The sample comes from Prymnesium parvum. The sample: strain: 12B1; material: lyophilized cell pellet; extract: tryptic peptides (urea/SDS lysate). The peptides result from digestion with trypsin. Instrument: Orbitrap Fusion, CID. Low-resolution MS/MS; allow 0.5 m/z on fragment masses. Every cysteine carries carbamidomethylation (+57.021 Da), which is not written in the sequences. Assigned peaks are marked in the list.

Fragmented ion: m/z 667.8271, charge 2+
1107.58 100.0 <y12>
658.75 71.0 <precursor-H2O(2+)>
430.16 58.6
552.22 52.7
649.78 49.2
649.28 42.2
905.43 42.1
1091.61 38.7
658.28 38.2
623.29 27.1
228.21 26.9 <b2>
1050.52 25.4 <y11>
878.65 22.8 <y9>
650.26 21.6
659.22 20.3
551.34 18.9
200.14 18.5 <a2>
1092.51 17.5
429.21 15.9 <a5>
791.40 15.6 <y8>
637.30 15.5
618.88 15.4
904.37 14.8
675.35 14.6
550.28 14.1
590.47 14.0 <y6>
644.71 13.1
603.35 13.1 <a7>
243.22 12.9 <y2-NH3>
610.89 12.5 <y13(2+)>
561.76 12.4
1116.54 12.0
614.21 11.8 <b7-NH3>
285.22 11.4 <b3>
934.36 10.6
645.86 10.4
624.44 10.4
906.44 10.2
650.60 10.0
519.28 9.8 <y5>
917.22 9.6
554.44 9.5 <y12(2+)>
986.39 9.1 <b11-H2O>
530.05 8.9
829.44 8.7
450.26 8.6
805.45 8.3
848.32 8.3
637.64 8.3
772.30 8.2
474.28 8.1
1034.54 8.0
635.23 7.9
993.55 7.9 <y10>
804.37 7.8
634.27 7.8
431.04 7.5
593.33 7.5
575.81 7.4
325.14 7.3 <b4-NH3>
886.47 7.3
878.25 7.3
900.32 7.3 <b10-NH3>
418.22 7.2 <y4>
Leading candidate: NLGGDSSNATSAIK, probability 0.99
Mods: none | Chemical formula: C53H91N17O23 | Error: -5.8 ppm | Matched intensity: 37% | Bond coverage: 9 of 13 | From protein: EF-hand domain-containing protein (AB1Y20_002764, A0AB34JBQ6) | Location: 305-318